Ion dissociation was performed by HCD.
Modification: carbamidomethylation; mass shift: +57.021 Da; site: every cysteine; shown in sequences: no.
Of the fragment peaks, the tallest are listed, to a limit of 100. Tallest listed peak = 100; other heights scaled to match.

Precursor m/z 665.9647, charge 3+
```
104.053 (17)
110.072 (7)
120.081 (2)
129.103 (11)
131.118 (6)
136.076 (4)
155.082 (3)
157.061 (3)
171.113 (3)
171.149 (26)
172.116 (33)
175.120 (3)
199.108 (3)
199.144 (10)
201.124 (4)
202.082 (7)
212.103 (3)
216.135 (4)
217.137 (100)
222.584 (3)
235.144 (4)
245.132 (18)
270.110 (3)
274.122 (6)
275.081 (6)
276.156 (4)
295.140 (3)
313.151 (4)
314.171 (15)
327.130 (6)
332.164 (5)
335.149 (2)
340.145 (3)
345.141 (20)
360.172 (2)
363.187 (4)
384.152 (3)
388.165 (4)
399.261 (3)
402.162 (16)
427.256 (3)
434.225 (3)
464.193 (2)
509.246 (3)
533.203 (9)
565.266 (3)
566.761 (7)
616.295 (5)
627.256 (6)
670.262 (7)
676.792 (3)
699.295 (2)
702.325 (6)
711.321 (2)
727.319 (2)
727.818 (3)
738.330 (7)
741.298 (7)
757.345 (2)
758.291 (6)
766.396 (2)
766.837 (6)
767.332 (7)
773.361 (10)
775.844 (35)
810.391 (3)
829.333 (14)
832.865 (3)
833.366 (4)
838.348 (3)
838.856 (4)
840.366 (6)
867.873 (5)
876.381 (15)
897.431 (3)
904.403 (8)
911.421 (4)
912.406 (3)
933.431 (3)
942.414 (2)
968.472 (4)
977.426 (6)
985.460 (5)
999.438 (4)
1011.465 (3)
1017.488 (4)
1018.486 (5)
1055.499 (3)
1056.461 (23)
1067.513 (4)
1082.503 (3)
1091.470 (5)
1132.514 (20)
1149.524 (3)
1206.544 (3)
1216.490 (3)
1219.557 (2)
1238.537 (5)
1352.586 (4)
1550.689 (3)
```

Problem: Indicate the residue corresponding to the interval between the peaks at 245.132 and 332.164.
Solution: Observed difference: 87.032. Matching residue: serine (S). Residue mass: 87.032.

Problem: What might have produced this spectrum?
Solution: MISNPTNFNHVAHMGPGDG
ID confidence: firm
Other possibilities: none close

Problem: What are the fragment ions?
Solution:
  104.05 imm. M
  110.07 imm. H
  120.08 imm. F
  155.08 GP internal
  171.11 VA internal
  199.11 PT internal
  201.12 IS internal
  202.08 SN internal
  212.10 NP internal
  217.14 a2
  245.13 b2
  270.11 PGD internal
  295.14 NPT-H2O internal
  313.15 NPT internal
  327.13 y4-H2O
  332.16 b3
  340.15 AHM internal
  345.14 y4
  384.15 y5-H2O
  402.16 y5
  533.20 y6
  670.26 y7
  676.79 y13^2
  711.32 PTNFNH internal
  727.32 y14^2
  727.82 y14^2 M+1
  741.30 y8
  766.84 y15-H2O^2
  767.33 y15-NH3^2
  775.84 y15^2
  832.87 y16^2
  833.37 y16^2 M+1
  840.37 y9
  867.87 y17-NH3^2
  876.38 y17^2
  977.43 y10
  1091.47 y11
  1238.54 y12
  1352.59 y13
  1550.69 y15

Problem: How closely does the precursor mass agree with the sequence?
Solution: theoretical_mz=665.9648; error=-0.2 ppm.

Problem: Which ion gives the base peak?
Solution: At m/z 217.137 the ion is a2, which denotes the first 2 residues (MI), charge 1+, minus CO.